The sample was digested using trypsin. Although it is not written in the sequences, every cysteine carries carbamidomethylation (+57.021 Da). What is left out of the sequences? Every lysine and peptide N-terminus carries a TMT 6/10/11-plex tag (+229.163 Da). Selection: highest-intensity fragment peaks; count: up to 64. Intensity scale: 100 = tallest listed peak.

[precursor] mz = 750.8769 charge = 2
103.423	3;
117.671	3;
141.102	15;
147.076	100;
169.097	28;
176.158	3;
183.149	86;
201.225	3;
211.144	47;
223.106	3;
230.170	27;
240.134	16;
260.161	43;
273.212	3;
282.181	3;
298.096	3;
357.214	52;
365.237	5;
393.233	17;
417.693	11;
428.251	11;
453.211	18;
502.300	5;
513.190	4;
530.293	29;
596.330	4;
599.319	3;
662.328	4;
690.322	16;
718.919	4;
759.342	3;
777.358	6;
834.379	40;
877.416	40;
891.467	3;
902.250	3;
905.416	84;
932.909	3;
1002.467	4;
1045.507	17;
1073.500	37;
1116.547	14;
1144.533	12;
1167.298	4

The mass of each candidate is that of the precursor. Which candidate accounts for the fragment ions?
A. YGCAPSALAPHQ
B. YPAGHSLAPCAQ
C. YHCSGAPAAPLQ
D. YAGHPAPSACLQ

Selected: C, YHCSGAPAAPLQ.

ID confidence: 99%
Fragment assignments:
- int(AP-CO), 141.102
- y(1), 147.076
- int(AP), 169.097
- int(PL-CO), 183.149
- int(PL), 211.144
- whole tag, 230.170
- int(APA), 240.134
- y(2), 260.161
- int(APL), 282.181
- int(HC), 298.096
- y(3), 357.214
- a(1), 365.237
- b(1), 393.233
- y(4), 428.251
- b(6)^2, 453.211
- a(2), 502.300
- b(2), 530.293
- a(3), 662.328
- b(3), 690.322
- b(4)-H2O, 759.342
- b(4), 777.358
- b(5), 834.379
- a(6), 877.416
- b(6), 905.416
- b(7), 1002.467
- a(8), 1045.507
- b(8), 1073.500
- a(9), 1116.547
- b(9), 1144.533